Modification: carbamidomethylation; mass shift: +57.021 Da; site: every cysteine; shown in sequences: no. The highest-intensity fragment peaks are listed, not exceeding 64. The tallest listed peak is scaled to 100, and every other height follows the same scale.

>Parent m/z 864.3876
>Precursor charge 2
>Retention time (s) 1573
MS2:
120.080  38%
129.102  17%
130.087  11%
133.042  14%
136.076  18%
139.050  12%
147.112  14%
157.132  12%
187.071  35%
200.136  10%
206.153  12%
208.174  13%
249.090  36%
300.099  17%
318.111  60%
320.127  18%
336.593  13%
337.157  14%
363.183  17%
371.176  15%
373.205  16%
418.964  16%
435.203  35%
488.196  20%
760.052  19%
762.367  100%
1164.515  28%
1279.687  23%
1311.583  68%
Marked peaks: y1 147.112; y3 435.203; y6 762.367; y9 1164.515; y10 1311.583; b2 187.071; b3 318.111; y1-18 129.102; y1-17 130.087; b3-18 300.099; int(PMVC) 488.196; immonium F 120.080; immonium C(cam) 133.042
Top candidate: EGMVFCLEPMVCQK
Assignment confidence: 99%
PTMs: only the fixed ones; Formula: C73H118N18O22S4; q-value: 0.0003; Observed mass: 1726.761 Da

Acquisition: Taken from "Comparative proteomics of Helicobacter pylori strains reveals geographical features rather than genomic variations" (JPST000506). Sample details: organism: Helicobacter pylori. The proteins had been digested by trypsin.